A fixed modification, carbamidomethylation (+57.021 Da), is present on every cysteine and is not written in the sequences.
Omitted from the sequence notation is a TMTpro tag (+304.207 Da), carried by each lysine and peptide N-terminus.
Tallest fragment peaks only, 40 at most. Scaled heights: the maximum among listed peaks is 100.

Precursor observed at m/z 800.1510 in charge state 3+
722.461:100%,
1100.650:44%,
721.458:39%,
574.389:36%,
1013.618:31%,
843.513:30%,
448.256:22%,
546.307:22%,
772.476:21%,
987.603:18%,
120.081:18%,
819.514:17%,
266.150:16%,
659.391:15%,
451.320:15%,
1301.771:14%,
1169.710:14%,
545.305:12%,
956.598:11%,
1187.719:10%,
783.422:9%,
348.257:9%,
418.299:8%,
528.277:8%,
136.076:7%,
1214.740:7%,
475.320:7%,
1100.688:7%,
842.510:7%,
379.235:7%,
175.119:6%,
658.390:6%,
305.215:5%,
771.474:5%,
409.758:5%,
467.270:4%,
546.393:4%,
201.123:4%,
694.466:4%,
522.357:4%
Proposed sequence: IGVFPPAISISGIALLPSSVR
How sure: 0.99
Modifications: only the fixed ones | Elemental formula: C106[13C]7H189N25[15N]2O29
Explained peaks:
ion	m/z
y1	175.119
y4	448.256
y5	545.305
y6	658.390
y7	771.474
y8	842.510
b1	418.299
b2	475.320
b3	574.389
b4	721.458
y5-NH3	528.277
a3	546.393
int(PPA)	266.150
int(PPAI)	379.235
F immonium	120.081
tag ion	305.215

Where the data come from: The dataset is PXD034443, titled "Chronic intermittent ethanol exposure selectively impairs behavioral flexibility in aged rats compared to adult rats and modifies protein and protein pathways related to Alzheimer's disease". The sample originates from Rattus norvegicus. Recorded for this sample: material: hippocampus; time: aged (70 weeks old at start); tmt mix: ethanol gavage and water gavage rats; fraction: 7. Peptides were generated by digestion with trypsin. Instrument for these spectra: Q Exactive HF.